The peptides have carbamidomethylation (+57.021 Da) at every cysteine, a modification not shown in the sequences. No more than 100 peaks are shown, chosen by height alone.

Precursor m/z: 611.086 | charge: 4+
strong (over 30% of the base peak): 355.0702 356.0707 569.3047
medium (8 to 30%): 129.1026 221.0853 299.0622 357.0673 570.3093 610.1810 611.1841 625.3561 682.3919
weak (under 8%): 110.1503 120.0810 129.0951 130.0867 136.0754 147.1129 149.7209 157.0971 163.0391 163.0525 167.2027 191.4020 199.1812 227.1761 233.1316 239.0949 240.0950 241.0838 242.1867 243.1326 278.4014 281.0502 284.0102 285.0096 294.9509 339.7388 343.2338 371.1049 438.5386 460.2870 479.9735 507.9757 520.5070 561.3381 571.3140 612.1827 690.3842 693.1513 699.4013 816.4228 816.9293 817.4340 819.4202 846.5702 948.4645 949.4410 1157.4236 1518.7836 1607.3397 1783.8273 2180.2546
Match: SPLRDLKGALESLIEEETGQKK (probable)
Source protein: Progonadoliberin-1 (GNRH1, P01148)
Taxon: Homo sapiens
Observed mass: 2440.315 Da
Identified fragments:
m/z 147.1129: y1
m/z 460.2870: y4
m/z 561.3381: y5
m/z 690.3842: y6
m/z 819.4202: y7
m/z 948.4645: y8
m/z 816.4228: y15++
m/z 569.3047: b5
m/z 682.3919: b6
m/z 129.1026: y1-H2O
m/z 130.0867: y1-NH3
m/z 625.3561: b12-H2O++
m/z 157.0971: a2
m/z 570.3093: b5 isotope
m/z 571.3140: b5 2nd isotope
m/z 816.9293: y15++ isotope
m/z 817.4340: y15++ 2nd isotope

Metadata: Sample from Homo sapiens. Protein cleavage by trypsin. Dissociation method: HCD.